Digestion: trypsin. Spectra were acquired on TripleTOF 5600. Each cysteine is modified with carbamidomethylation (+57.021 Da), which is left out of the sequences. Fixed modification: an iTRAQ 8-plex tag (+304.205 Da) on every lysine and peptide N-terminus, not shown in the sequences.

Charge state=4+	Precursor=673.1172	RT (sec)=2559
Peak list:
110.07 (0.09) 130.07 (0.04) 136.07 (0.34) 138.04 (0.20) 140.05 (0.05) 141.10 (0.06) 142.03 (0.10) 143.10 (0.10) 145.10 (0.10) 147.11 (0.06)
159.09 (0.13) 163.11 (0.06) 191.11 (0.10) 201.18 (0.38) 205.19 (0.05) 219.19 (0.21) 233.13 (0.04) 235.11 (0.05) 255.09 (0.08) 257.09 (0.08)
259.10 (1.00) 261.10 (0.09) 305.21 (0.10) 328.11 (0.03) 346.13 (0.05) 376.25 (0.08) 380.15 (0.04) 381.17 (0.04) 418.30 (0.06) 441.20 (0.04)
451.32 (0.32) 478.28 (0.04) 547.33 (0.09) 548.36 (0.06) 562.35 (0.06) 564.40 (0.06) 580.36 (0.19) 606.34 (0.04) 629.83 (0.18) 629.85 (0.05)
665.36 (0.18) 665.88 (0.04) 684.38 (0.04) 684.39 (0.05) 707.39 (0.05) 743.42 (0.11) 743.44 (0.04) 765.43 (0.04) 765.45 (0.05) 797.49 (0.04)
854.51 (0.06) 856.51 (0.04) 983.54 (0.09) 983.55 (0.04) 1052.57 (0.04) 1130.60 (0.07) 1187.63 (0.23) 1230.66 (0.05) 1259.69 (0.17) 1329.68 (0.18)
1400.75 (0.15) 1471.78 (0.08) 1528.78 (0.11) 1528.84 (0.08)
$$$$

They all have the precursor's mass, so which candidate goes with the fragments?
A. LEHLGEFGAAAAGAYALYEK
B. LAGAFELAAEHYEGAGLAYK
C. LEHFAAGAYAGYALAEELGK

Choice A, LEHLGEFGAAAAGAYALYEK. Ion types: b and y; matched: 17 for A, 2 for B and 4 for C.

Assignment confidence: 99%
Annotation:
  451.32 y1 +K
  580.36 y2 +E
  743.42 y3 +Y
  856.51 y4 +L
  418.30 b1 +L
  547.33 b2 +E
  684.39 b3 +H
  797.49 b4 +L
  854.51 b5 +G
  983.55 b6 +E
  1130.60 b7 +F
  1187.63 b8 +G
  629.83 b9^2 +A
  665.36 b10^2 +A
  1400.75 b11 +A
  1471.78 b12 +A
  1528.78 b13 +G
  562.35 y2-H2O
  707.39 y11-H2O^2
  110.07 immonium H
  136.07 immonium Y
  305.21 tag ion